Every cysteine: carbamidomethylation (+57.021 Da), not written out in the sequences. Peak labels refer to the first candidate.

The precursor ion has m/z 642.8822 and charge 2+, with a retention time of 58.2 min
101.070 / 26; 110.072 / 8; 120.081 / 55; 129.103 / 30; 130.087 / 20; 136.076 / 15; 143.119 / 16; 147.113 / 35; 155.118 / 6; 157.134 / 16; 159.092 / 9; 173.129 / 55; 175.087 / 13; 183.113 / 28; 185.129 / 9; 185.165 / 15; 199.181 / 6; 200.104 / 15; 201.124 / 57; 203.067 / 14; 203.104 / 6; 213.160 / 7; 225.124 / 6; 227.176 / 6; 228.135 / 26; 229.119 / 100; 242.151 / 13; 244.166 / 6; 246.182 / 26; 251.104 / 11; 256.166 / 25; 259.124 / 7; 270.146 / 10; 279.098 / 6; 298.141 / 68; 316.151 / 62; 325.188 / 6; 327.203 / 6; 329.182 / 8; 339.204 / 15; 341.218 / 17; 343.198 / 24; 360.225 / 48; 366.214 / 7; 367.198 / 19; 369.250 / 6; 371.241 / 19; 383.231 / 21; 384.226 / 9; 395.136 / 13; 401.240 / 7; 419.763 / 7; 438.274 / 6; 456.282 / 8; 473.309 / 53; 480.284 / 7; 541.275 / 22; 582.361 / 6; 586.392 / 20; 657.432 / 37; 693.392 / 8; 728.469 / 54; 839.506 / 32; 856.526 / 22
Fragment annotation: 101.070: imm. Q, 129.103: y(1)-H2O, 130.087: y(1)-NH3, 147.113: y(1), 157.134: internal AI-CO, 185.129: internal AI, 199.181: internal IL-CO, 200.104: internal QA, 201.124: a(2), 203.067: internal DS, 227.176: internal IL, 228.135: internal LN, 229.119: b(2), 242.151: internal LQ, 246.182: y(2), 256.166: internal AAI, 298.141: b(3)-H2O, 316.151: b(3), 327.203: internal LNV, 329.182: internal SLQ, 341.218: internal ILN, 343.198: y(3)-NH3, 360.225: y(3), 369.250: internal AAIL, 384.226: internal LQAA, 456.282: y(4)-NH3, 473.309: y(4), 586.392: y(5), 657.432: y(6), 728.469: y(7), 839.506: y(8)-NH3, 856.526: y(8)
Sequence: LDSLQAAILNVK, 0.99
Modifications: none
Calculated mass: 1283.7449 Da
Mass error: +3.8 ppm
Share of listed intensity explained: 67%
Observed mass: 1283.750 Da
Order taken from the database: L1-D2

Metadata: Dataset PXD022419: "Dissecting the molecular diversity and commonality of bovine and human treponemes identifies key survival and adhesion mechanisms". Sample details: material: cell pellet. Digestion of the proteins employed trypsin. Acquisition instrument: Q Exactive.